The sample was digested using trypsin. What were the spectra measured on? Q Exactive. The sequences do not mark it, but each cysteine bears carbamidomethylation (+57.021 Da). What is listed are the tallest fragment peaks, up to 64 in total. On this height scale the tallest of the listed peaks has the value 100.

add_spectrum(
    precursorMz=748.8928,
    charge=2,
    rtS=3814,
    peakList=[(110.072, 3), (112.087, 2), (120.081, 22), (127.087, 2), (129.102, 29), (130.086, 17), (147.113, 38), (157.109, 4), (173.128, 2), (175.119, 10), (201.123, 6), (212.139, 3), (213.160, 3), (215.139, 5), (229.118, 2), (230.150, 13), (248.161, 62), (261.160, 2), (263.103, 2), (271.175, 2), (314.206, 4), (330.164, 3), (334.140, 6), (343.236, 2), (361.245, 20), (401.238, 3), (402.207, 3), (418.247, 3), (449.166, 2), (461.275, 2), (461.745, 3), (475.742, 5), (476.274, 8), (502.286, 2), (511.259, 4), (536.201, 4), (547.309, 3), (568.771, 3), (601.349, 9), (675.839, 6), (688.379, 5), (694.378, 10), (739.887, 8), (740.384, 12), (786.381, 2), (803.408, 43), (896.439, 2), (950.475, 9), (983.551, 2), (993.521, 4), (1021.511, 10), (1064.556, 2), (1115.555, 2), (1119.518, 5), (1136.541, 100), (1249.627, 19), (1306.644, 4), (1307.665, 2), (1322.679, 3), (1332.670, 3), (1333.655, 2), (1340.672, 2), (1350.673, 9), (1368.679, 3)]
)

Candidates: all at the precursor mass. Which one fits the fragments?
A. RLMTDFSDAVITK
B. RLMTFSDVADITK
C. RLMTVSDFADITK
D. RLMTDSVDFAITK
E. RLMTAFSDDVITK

C fits best. Ion types: b and y; matched: 11 for A, 17 for B, 22 for C, 14 for D and 11 for E.

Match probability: 0.99
Explained peaks: immonium R-NH3 (112.087); immonium F (120.081); y1-H2O (129.102); y1-NH3 (130.086); y1 (147.113); TV-CO internal (173.128); TV internal (201.123); IT internal (215.139); DI internal (229.118); y2-H2O (230.150); y2 (248.161); DF internal (263.103); DIT internal (330.164); DFA internal (334.140); y3-H2O (343.236); y3 (361.245); b7++ (402.207); DFAD internal (449.166); b8++ (475.742); y4 (476.274); b4 (502.286); b9++ (511.259); y5 (547.309); b10++ (568.771); b5 (601.349); b12++ (675.839); b6 (688.379); y6 (694.378); precursor-H2O++ (739.887); precursor-NH3++ (740.384); b7-NH3 (786.381); b7 (803.408); y8 (896.439); b8 (950.475); a9 (993.521); b9 (1021.511); b10-NH3 (1119.518); b10 (1136.541); b11 (1249.627); y12-H2O (1322.679); b12-H2O (1332.670); b12-NH3 (1333.655); y12 (1340.672); b12 (1350.673)